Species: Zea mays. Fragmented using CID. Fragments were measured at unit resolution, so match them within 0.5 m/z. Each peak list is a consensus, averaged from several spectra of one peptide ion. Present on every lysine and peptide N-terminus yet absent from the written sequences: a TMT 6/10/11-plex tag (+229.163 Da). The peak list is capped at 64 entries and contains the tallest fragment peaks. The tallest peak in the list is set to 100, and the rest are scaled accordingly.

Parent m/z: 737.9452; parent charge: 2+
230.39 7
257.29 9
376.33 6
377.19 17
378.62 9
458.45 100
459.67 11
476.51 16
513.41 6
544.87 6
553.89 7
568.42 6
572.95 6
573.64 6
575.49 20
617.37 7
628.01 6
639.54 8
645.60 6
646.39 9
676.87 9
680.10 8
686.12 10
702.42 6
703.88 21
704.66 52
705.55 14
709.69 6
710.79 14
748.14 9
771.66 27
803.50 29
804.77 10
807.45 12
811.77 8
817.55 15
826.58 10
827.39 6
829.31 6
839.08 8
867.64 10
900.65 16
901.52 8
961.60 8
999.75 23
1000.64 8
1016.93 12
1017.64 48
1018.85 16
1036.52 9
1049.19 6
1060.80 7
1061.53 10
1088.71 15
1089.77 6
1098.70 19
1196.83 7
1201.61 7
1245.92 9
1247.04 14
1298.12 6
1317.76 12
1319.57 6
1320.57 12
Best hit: FVVEVVDALVR, 99%
Modifications: only the fixed ones
Chemical formula: C66[13C]4H116N15[15N]O18
Monoisotopic mass: 1473.8758 Da
Stretches of unproven order: L9-R11
Marked peaks: 257.29 is y2-17; 377.19 is b1; 458.45 is y4; 476.51 is b2; 573.64 is y5; 575.49 is b3; 704.66 is b4; 705.55 is b4 M+1; 771.66 is y7; 803.50 is b5; 900.65 is y8; 901.52 is y8 M+1; 999.75 is y9; 1000.64 is y9 M+1; 1017.64 is b7; 1060.80 is a8; 1088.71 is b8; 1089.77 is b8 M+1; 1098.70 is y10